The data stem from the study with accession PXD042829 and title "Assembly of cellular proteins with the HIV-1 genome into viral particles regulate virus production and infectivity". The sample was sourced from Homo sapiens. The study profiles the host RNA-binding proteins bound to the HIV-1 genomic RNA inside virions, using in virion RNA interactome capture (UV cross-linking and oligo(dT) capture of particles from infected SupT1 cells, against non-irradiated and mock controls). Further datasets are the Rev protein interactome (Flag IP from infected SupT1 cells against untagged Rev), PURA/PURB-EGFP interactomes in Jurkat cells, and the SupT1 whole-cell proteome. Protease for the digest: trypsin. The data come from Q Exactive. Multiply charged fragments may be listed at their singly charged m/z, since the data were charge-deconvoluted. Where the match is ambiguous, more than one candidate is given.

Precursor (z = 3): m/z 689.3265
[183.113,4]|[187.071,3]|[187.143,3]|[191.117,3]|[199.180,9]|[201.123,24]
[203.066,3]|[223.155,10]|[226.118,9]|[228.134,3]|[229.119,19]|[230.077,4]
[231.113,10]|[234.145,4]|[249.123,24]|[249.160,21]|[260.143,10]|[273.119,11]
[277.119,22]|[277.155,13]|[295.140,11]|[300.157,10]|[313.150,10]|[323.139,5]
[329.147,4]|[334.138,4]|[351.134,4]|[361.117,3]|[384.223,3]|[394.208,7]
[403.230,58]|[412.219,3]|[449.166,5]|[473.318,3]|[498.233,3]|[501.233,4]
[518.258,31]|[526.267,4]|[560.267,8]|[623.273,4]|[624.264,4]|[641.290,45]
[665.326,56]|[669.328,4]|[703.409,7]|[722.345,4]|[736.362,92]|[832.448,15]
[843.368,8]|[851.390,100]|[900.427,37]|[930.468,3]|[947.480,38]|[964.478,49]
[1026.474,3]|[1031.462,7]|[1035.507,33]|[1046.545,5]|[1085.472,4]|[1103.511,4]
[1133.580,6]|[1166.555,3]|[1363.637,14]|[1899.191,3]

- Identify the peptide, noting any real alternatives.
  MKPAGSVNDMALDAFDLDR
Probability: 99%

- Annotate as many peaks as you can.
  403.23 y3, 518.26 y4, 665.33 y5, 736.36 y6, 851.39 y7, 964.48 y8, 1035.51 y9, 1166.56 y10, 641.29 y11++, 260.14 b2, 900.43 b9, 1031.46 b10, 273.12 y2-NH3, 501.23 y4-NH3, 1085.47 b11-NH3, 187.07 internal-DA, 201.12 internal-LD-CO, 226.12 internal-PAG, 229.12 internal-LD, 230.08 internal-ND, 300.16 internal-ALD, 313.15 internal-PAGS, 329.15 internal-VND, 334.14 internal-DAF, 361.12 internal-NDM, 412.22 internal-PAGSV, 449.17 internal-DAFD

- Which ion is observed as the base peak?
  Identity of m/z 851.390: y7 - the last 7 residues (DAFDLDR), charge 1+.

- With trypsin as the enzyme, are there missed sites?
  No missed cleavages.

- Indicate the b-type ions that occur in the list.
  b2, b9 and b10.

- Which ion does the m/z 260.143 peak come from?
  At m/z 260.143: b2, corresponding to the first 2 residues (MK), charge 1+.